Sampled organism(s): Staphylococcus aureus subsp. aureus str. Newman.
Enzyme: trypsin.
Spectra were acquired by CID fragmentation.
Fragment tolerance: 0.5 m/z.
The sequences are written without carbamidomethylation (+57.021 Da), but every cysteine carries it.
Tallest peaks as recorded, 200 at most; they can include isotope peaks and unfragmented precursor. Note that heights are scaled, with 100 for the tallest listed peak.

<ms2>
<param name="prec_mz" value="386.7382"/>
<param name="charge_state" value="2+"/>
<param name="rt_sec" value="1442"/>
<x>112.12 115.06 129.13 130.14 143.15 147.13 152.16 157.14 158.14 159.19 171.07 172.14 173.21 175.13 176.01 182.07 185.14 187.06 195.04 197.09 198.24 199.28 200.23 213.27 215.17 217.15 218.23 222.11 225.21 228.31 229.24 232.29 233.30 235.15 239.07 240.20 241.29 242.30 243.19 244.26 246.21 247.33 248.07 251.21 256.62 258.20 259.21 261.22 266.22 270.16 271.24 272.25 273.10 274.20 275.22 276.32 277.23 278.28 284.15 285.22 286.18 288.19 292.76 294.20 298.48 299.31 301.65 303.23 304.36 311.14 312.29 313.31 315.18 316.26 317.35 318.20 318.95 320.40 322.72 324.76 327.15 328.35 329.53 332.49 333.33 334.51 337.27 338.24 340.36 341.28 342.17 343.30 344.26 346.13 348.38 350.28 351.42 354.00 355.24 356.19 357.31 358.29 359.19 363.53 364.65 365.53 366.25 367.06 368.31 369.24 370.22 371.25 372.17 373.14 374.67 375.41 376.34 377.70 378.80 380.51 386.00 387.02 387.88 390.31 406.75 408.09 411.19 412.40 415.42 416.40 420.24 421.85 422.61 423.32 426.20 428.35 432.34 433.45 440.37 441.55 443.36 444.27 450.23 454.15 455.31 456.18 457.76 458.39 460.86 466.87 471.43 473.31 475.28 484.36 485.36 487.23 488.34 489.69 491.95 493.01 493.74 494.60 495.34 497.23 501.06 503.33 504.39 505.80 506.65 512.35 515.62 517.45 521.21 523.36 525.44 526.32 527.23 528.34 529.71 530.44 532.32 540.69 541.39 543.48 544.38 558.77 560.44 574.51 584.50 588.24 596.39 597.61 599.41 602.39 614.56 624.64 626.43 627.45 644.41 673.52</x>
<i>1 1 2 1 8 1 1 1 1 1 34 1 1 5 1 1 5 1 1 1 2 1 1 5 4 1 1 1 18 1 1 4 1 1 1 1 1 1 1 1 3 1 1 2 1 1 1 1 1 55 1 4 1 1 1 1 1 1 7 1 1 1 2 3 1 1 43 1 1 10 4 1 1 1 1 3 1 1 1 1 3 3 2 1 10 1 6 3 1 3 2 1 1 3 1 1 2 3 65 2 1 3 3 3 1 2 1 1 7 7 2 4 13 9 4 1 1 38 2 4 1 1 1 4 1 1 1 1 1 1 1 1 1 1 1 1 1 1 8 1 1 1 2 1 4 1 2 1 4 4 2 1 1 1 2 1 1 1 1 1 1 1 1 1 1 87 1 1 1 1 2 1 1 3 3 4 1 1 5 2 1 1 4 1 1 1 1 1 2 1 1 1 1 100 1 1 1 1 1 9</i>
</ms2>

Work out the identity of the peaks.
175.13 [y1], 232.29 [y2], 333.33 [y3], 390.31 [y4], 503.33 [y5], 602.39 [y6], 301.65 [y6++], 673.52 [y7], 171.07 [b2], 270.16 [b3], 440.37 [b5], 541.39 [b6], 215.17 [y2-NH3], 372.17 [y4-H2O], 523.36 [b6-H2O], 143.15 [a2], 377.70 [precursor-H2O++], 441.55 [b5 M+1], 504.39 [y5 M+1]

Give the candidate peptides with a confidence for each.
#1 VAVIGTGR (99%)